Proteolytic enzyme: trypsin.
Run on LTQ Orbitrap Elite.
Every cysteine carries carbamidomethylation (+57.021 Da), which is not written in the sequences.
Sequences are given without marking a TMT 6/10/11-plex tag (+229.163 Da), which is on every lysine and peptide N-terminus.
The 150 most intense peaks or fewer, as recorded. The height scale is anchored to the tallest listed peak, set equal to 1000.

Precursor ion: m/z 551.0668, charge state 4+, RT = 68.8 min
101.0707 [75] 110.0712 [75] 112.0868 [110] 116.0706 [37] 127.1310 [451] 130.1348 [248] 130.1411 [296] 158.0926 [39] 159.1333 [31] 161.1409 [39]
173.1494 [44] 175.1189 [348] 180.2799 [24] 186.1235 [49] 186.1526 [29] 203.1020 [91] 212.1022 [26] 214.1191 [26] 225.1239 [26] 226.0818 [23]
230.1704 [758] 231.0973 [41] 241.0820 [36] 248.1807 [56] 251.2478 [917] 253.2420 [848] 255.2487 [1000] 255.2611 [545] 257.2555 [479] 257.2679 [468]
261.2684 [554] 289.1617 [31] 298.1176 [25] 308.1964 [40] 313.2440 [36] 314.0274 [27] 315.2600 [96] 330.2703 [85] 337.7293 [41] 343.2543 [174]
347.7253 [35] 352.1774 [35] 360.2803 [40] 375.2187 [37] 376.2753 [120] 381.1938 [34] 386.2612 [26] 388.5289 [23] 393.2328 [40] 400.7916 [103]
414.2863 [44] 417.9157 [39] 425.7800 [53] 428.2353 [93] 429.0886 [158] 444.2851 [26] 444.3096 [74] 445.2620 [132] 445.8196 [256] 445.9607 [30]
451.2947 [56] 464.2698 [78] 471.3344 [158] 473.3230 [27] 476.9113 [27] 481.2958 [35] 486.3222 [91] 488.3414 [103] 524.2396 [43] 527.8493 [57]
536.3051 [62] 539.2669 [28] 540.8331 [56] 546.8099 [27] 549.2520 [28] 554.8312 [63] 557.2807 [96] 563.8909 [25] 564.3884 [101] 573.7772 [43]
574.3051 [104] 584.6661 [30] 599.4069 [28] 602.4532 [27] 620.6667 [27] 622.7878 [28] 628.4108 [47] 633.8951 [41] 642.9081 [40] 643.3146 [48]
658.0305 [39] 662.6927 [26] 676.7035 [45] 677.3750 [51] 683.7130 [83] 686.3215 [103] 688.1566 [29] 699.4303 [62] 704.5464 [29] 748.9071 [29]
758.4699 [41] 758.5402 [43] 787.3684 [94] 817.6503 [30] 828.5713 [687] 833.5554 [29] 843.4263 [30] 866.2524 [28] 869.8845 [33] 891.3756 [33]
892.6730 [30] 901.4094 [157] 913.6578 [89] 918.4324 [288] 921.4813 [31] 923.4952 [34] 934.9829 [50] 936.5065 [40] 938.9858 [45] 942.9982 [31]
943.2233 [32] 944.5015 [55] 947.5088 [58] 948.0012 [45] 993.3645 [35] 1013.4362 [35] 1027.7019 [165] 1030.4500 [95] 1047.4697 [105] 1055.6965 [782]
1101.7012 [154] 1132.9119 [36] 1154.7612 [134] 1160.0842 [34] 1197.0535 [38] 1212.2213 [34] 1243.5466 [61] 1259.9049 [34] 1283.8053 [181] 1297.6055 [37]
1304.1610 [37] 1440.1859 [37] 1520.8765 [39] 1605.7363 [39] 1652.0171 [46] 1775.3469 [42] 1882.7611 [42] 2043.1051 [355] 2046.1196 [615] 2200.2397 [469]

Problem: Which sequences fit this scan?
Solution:
- LQKINVENTEENRR [almost certain]

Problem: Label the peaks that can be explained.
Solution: 175.1189 (y1), 445.2620 (y3), 574.3051 (y4), 352.1774 (y5(2+)), 918.4324 (y7), 1047.4697 (y8), 524.2396 (y8(2+)), 573.7772 (y9(2+)), 343.2543 (b1), 828.5713 (b3), 471.3344 (b4(2+)), 1055.6965 (b5), 1154.7612 (b6), 1283.8053 (b7), 699.4303 (b8(2+)), 158.0926 (y1-NH3), 428.2353 (y3-NH3), 557.2807 (y4-NH3), 686.3215 (y5-NH3), 787.3684 (y6-NH3), 901.4094 (y7-NH3), 1030.4500 (y8-NH3), 921.4813 (y13-NH3(2+)), 633.8951 (b7-NH3(2+)), 315.2600 (a1), 1027.7019 (a5), 546.8099 (precursor-NH3(4+)), 599.4069 (internal QKI), 101.0707 (immonium Q), 112.0868 (immonium R-NH3), 230.1704 (intact tag), 127.1310 (reporter ion), 130.1348 (reporter ion), 130.1411 (reporter ion)

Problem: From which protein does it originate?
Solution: Fructose-bisphosphate aldolase (A0A3Q2EIU3), residues 44 to 57 (not unique: other genes encoding it, 1).

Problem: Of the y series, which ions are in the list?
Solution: y1, y3, y4, y5, y7, y8 and y9.